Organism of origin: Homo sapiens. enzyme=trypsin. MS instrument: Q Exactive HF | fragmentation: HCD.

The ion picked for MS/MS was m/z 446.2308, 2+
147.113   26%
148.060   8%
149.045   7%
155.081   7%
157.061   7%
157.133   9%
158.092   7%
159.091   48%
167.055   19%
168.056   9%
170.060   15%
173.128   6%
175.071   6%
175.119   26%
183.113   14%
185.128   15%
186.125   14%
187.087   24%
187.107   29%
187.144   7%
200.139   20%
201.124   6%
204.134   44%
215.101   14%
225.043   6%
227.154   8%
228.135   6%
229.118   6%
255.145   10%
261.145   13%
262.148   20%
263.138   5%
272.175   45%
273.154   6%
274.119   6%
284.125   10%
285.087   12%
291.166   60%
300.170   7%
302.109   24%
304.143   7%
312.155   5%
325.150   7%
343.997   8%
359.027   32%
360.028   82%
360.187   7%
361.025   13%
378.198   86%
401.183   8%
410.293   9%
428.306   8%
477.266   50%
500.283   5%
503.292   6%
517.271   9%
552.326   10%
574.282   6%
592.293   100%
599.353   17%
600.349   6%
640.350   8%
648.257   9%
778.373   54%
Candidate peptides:
1) IWDVSSGK - 99%
Modifications: none
Molecular formula: C40H62N10O13
Cleavages seen: 7 of 7
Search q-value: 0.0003
Taxon: Homo sapiens
Observed mass: 890.447 Da
Peak assignments:
147.11: y1
204.13: y2
291.17: y3
378.20: y4
477.27: y5
592.29: y6
778.37: y7
300.17: b2
186.13: y2-H2O
187.11: y2-NH3
273.15: y3-H2O
360.19: y4-H2O
574.28: y6-H2O
272.18: a2
157.06: SS-H2O internal
175.07: SS internal
215.10: DV internal
401.18: WDV internal
159.09: Imm-W